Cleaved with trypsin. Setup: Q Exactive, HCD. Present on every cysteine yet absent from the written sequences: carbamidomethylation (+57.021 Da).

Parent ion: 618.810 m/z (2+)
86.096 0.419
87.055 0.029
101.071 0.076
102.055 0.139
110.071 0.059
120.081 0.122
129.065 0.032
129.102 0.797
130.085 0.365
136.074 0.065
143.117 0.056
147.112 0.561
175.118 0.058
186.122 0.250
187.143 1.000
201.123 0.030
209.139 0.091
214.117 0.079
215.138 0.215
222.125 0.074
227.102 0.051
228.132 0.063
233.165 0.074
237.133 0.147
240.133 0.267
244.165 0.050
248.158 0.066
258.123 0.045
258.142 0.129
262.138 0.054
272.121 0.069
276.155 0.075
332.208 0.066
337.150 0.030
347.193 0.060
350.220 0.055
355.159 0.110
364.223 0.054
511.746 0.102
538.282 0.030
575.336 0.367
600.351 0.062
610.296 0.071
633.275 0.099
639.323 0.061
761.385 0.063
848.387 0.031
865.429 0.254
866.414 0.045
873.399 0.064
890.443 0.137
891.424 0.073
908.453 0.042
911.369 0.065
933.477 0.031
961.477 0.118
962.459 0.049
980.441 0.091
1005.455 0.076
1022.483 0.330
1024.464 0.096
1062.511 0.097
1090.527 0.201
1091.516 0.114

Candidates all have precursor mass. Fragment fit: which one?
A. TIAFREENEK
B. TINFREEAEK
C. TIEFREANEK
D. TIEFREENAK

Best fit: B
The matched b and y ions number 7 for A, 11 for B, 7 for C and 5 for D.

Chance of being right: 0.90
Marked peaks: 147.112 = y1 +K | 276.155 = y2 +E | 347.193 = y3 +A | 908.453 = y7 | 1022.483 = y8 +N | 511.746 = y8(2+) | 215.138 = b2 +TI | 761.385 = b6 | 890.443 = b7 +E | 961.477 = b8 +A | 1090.527 = b9 +E | 129.102 = y1-18 | 130.085 = y1-17 | 258.142 = y2-18 | 891.424 = y7-17 | 1005.455 = y8-17 | 873.399 = b7-17 | 187.143 = a2 | 933.477 = a8 | 610.296 = precursor-17(2+) | 228.132 = int IN | 86.096 = L/I immonium | 87.055 = N immonium | 102.055 = E immonium | 120.081 = F immonium